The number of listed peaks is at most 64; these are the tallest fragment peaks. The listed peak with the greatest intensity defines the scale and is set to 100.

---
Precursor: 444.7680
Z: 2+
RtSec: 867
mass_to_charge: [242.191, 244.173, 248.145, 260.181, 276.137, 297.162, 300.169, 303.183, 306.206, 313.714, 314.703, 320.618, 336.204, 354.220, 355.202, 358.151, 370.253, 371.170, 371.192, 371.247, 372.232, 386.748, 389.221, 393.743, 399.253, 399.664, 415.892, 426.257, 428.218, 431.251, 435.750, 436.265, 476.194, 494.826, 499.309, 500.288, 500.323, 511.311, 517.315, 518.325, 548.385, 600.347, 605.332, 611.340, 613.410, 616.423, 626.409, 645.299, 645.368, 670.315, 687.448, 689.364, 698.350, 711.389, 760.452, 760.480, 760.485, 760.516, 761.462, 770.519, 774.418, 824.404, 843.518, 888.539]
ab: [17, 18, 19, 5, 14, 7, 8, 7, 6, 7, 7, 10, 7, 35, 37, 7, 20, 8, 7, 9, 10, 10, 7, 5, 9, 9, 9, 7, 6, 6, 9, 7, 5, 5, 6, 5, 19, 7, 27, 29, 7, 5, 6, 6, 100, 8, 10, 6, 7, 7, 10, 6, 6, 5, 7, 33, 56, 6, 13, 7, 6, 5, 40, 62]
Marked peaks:
500.323 → y4
613.410 → y5 +L
760.480 → y6 +F
276.137 → b2 +[+57.0215]-AF
389.221 → b3 +L
517.315 → b4 +K
645.368 → b5 +Q
355.202 → y3-NH3
372.232 → y6-NH3++
499.309 → b4-H2O
500.288 → b4-NH3
248.145 → a2
436.265 → precursor-NH3++
888.539 → precursor
Proposed peptide: [+57.0215]-AFLKQPK, probability 0.80

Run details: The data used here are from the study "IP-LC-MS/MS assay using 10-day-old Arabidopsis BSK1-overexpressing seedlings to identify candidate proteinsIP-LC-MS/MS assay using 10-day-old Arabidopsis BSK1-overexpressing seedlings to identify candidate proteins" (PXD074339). The specimen is from Arabidopsis thaliana. Conditions of this sample: material: seedlings; time: 10 days; extract: anti-GFP immunoprecipitation. The digest was prepared with trypsin. Acquisition details: instrument timsTOF Pro, fragmentation CID.